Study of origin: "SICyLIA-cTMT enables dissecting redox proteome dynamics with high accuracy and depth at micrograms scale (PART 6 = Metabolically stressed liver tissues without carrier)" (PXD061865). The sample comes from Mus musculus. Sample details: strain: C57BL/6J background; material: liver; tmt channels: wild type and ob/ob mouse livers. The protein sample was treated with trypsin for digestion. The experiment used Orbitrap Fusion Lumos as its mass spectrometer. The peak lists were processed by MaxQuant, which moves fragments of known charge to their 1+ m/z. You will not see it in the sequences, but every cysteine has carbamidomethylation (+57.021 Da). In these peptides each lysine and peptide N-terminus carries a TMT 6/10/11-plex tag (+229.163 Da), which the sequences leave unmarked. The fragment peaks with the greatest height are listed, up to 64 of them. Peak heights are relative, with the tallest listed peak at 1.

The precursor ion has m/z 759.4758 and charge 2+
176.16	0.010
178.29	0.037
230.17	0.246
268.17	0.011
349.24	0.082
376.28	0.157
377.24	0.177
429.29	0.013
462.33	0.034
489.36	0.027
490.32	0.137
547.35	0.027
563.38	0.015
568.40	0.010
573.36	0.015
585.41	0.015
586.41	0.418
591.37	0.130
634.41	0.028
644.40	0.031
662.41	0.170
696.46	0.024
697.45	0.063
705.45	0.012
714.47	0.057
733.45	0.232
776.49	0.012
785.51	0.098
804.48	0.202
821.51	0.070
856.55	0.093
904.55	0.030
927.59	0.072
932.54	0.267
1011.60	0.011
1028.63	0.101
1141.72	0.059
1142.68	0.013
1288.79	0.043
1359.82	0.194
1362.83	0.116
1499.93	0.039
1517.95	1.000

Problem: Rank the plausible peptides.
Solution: FLTAAAQPLK (near certain)

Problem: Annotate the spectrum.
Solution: {"1517.95": "prec", "586.41": "y3", "932.54": "b7", "230.17": "tag ion", "733.45": "b5", "804.48": "b6", "377.24": "b1", "662.41": "b4", "376.28": "y1", "490.32": "b2", "591.37": "b3", "1028.63": "y8", "785.51": "y5", "856.55": "y6", "349.24": "a1", "927.59": "y7", "697.45": "y4-NH3", "1141.72": "y9", "714.47": "y4", "462.33": "a2", "644.40": "b4-H2O", "904.55": "a7", "634.41": "a4", "489.36": "y2", "696.46": "y4-H2O", "573.36": "b3-H2O", "563.38": "a3", "1142.68": "b9", "776.49": "a6", "705.45": "a5", "568.40": "y3-H2O"}

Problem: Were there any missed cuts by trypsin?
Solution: Count: 0.